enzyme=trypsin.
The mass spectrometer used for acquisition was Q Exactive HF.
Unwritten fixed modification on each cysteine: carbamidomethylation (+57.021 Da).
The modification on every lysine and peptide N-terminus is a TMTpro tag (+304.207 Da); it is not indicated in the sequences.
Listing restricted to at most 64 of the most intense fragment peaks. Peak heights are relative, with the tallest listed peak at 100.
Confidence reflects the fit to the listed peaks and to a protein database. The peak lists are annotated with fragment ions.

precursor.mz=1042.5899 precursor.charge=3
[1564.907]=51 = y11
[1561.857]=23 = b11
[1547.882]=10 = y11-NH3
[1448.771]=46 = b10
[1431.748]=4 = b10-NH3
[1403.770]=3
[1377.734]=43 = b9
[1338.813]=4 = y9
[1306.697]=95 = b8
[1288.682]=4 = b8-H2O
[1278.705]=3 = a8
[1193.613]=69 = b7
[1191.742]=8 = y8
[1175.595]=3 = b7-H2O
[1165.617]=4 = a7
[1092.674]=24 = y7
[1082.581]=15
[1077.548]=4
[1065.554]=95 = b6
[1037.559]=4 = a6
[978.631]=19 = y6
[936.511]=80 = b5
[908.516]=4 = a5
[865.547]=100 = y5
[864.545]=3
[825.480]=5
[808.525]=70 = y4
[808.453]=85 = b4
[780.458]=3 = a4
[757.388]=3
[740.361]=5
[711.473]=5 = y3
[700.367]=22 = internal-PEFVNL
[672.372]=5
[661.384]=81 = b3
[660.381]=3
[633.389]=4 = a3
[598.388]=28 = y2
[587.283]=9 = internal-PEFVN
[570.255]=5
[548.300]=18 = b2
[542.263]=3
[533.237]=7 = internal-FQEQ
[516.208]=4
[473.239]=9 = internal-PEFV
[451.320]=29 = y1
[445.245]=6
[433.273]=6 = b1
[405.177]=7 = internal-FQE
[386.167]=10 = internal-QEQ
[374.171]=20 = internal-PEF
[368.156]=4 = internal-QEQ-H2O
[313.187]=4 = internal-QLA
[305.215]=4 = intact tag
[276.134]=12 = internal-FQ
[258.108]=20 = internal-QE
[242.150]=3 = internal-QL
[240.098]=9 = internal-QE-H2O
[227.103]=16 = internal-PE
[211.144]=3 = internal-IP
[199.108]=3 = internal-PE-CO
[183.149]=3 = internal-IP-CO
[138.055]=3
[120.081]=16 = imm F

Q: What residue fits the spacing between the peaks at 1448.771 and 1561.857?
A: A difference of 113.086 is observed; it matches leucine or isoleucine (L/I), residue mass 113.084.

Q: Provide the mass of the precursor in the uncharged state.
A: Mass (neutral) 3124.748 Da, computed as (m/z − 1.00728) × 3.

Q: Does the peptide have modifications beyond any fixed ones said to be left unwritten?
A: No reportable modification.

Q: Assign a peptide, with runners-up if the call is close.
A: QDIFQEQLAAIPEFVNLGPLFK (confident, 99%)

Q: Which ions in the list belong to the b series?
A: b1, b2, b3, b4, b5, b6, b7, b8, b9, b10 and b11.

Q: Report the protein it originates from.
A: Coatomer subunit gamma-2 (Copg2, D4ABY2), residues 607 to 628.